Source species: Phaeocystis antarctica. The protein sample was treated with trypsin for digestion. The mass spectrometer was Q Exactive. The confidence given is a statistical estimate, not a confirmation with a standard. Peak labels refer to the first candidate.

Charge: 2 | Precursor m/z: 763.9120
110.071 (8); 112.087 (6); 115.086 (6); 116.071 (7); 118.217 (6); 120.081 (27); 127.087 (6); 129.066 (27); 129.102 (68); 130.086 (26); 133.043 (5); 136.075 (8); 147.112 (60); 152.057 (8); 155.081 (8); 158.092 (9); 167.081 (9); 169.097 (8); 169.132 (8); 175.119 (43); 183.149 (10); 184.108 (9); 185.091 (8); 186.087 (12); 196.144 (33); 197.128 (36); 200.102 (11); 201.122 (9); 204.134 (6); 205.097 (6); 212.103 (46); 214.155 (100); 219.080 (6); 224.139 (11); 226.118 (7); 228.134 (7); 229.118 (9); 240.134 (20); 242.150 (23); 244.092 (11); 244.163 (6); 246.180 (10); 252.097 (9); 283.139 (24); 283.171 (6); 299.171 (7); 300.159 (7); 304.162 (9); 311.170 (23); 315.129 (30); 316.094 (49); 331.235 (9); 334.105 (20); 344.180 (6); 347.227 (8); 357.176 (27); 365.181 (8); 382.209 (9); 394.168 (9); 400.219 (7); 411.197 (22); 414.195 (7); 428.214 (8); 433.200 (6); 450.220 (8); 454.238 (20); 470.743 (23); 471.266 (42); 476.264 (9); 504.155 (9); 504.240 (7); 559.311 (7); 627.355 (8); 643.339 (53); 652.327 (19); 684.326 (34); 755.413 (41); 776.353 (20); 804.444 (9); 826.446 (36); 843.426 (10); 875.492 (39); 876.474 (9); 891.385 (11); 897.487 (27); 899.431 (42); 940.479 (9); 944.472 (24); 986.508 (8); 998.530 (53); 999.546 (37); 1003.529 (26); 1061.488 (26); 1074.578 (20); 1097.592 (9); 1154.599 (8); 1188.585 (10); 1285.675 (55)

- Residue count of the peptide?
  14 residues long.

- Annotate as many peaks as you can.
  129.10 is y1-H2O | 130.09 is y1-NH3 | 147.11 is y1 | 214.16 is a2 | 224.14 is b2-H2O | 242.15 is b2 | 246.18 is y2 | 283.14 is int PNA | 344.18 is int TIE | 347.23 is y3 | 400.22 is int ANTI | 411.20 is int PNAQ | 476.26 is y4 | 643.34 is y12++ | 804.44 is y7 | 875.49 is y8 | 986.51 is y9-NH3 | 1003.53 is y9 | 1074.58 is y10 | 1285.68 is y12

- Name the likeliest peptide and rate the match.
  QIPNAQANTIETVK [99%]

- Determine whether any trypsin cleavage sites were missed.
  Count: 0.

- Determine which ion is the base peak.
  The m/z 214.155 peak is a2, meaning the first 2 residues (QI), charge 1+, minus CO.